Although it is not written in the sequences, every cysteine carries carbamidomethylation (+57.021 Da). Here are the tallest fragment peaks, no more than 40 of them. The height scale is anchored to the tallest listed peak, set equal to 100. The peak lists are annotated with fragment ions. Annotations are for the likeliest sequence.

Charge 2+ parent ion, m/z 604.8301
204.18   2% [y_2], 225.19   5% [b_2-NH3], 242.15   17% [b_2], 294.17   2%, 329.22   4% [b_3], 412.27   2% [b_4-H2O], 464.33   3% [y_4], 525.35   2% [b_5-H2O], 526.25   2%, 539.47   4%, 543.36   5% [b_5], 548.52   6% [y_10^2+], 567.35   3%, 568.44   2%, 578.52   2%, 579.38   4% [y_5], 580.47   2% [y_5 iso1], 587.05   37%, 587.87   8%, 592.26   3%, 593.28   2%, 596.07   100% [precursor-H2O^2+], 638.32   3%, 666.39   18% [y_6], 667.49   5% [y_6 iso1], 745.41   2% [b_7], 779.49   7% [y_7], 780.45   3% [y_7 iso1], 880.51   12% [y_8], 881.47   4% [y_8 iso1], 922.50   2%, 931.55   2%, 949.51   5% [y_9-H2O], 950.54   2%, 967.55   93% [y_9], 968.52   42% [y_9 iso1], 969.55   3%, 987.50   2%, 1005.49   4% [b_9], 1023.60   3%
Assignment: LQSTLSDFLGK (99%)
Mass error: +0.7 ppm | Share of listed intensity explained: 81% | Backbone bonds with an ion: 8 of 10 | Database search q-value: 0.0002 | Protein match: Uncharacterized protein (KP509_30G063000, A0A8T2R315) | Species: Ceratopteris richardii | Residues whose order the peaks leave open: F8-L9, G10-K11

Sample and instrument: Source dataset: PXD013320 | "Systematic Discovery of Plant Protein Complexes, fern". Organism(s): Ceratopteris richardii. Native protein complexes of fern (Ceratopteris richardii) frond extract were separated by size exclusion chromatography to profile co-fractionating proteins. Runs are consecutive fractions of a single separation, with no treatment comparison. Conditions of this sample: run type: fraction series; material: frond extract; extract: native extract, size exclusion chromatography. The proteins were cleaved with trypsin. The measurements were made on Orbitrap Fusion. Expect fragment mass errors of up to 0.5 m/z.